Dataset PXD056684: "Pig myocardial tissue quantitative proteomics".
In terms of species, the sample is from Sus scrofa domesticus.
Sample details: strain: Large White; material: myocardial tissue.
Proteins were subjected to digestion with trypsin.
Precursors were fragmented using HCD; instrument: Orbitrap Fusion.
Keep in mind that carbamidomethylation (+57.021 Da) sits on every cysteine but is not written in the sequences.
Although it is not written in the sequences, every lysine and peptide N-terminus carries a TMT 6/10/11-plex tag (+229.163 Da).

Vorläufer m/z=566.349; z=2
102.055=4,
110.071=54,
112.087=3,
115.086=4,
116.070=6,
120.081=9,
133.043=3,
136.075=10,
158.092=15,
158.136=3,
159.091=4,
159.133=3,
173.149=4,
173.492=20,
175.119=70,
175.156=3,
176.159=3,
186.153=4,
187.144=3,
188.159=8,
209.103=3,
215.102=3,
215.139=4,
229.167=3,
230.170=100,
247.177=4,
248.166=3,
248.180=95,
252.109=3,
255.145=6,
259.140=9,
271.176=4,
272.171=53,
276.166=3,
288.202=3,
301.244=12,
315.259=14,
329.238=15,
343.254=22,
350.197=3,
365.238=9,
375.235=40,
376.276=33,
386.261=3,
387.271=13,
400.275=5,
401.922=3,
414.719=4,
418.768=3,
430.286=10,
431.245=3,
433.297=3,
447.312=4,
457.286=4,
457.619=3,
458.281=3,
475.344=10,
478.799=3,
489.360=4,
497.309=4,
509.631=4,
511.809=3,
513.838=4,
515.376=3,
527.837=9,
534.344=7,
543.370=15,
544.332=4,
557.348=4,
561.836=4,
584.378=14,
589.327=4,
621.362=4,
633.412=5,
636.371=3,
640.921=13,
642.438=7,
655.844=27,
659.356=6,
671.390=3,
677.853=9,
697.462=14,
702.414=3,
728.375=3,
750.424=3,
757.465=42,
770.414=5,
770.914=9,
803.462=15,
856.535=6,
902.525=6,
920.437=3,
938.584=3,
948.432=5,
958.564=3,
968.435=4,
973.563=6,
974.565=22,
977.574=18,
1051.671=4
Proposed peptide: VTLVDVTR (secure, 99%)
PTMs: only the fixed ones
Chemical formula: C47[13C]4H91N12[15N]O15
Calculated monoisotopic mass: 1130.6862 Da
Matched intensity: 35%
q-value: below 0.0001
Observed mass: 1130.683 Da
Residues whose order the peaks leave open: none
Fragment assignments: y1 = 175.119, y2 = 276.166, y3 = 375.235, y5 = 589.327, y6 = 702.414, y7 = 803.462, b1 = 329.238, b2 = 430.286, b3 = 543.370, b4 = 642.438, b5 = 757.465, b6 = 856.535, y1-NH3 = 158.092, y2-NH3 = 259.140, a1 = 301.244, a3 = 515.376, p-H2O^2 = 557.348, imm R-NH3 = 112.087, cleaved tag = 230.170